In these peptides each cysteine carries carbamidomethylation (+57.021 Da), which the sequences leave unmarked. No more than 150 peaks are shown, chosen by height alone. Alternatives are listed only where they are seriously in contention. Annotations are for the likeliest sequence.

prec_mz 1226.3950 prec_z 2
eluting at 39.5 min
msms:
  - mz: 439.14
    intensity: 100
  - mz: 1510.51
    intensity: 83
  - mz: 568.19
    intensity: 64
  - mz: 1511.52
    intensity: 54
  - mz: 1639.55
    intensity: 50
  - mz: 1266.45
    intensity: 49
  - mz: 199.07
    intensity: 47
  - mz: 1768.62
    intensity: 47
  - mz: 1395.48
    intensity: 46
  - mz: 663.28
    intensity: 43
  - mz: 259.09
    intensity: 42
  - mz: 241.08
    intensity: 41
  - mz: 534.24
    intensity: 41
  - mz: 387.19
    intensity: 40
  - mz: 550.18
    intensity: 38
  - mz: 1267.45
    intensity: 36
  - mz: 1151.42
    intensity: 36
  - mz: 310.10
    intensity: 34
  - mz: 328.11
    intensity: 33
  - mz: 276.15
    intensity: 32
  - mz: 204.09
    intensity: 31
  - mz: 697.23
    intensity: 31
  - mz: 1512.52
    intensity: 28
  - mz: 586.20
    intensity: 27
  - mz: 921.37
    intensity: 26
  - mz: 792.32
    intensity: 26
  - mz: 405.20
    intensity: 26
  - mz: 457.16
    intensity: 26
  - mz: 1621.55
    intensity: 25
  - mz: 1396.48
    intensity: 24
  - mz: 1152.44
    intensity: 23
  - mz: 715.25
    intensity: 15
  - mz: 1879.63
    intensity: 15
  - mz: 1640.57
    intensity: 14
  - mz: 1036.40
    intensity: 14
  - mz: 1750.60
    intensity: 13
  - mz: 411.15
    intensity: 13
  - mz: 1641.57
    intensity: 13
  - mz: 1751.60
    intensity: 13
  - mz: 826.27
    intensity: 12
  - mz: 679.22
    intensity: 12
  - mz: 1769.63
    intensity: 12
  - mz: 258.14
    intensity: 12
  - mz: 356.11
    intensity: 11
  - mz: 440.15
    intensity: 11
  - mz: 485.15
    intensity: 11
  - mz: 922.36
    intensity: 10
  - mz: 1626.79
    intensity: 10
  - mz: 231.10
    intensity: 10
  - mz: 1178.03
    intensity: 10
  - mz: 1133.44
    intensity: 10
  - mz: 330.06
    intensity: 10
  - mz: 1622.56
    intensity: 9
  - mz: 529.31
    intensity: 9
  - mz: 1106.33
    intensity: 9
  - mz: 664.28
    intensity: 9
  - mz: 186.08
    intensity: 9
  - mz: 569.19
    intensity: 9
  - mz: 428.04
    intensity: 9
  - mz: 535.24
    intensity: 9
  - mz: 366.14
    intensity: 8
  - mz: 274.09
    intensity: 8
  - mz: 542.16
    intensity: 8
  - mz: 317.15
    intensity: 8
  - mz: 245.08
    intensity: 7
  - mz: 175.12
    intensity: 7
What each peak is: 231.10 -> a2 | 241.08 -> b2-H2O | 245.08 -> int. ED | 258.14 -> y2-H2O | 259.09 -> b2 | 276.15 -> y2 | 328.11 -> b3-H3PO4 | 387.19 -> y3-H2O | 405.20 -> y3 | 457.16 -> b4-H3PO4 | 534.24 -> y4 | 535.24 -> y4 13C | 586.20 -> b5-H3PO4 | 663.28 -> y5 | 715.25 -> b6-H3PO4 | 792.32 -> y6 | 921.37 -> y7 | 1036.40 -> y8 | 1151.42 -> y9 | 1266.45 -> y10 | 1267.45 -> y10 13C | 1395.48 -> y11 | 1396.48 -> y11 13C | 1510.51 -> y12 | 1511.52 -> y12 13C | 1512.52 -> y12 13C2 | 1621.55 -> y13-H2O | 1622.56 -> y13-H2O 13C | 1639.55 -> y13 | 1750.60 -> y14-H2O | 1751.60 -> y14-H2O 13C | 1768.62 -> y14 | 1769.63 -> y14 13C | 1879.63 -> y15-H2O
Top candidate: EES[+79.9663]EEEEDEDDDEEEEEEK [very strong]
PTMs: phosphorylation on S3 | Formula: C90H131N20O58P | Explained intensity: 62% | Backbone bonds with an ion: 14 of 18

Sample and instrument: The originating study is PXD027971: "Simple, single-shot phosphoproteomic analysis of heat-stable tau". The study covers Macaca mulatta and Rattus norvegicus. The sample: material: dorsolateral prefrontal cortex; time: 28.6 years of age; age group: aged; extract: heat-stable fraction, TiO2 phosphopeptide enrichment. Protein digestion was performed with trypsin. The peptides were measured on Q Exactive.